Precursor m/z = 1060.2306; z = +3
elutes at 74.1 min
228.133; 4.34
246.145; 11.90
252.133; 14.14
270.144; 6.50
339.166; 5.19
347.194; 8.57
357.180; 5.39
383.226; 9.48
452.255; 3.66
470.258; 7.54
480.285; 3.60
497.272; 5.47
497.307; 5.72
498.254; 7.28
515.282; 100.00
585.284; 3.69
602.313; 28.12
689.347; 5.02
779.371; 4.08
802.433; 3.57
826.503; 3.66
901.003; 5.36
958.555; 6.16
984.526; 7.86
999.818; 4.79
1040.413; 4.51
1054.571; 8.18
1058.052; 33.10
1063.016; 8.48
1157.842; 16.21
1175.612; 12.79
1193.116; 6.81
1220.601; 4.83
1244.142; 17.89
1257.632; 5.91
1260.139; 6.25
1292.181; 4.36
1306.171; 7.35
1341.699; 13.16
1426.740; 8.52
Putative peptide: LNVGLAC[Carbamidomethyl]TAALAGAAVLNHAEVVSLITDDATK
P(correct): 60%
Ion assignments:
228.133 b2
480.285 b5-NH3
497.307 b5
1306.171 y26²⁺
1341.699 y27²⁺
1426.740 y29²⁺

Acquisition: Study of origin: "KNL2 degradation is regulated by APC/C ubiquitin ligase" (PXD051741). The sample was sourced from Arabidopsis thaliana. Experimental condition: extract: IgG bead affinity purification, in-gel tryptic digest. Digestion of the proteins employed trypsin. The mass spectrometer was maXis.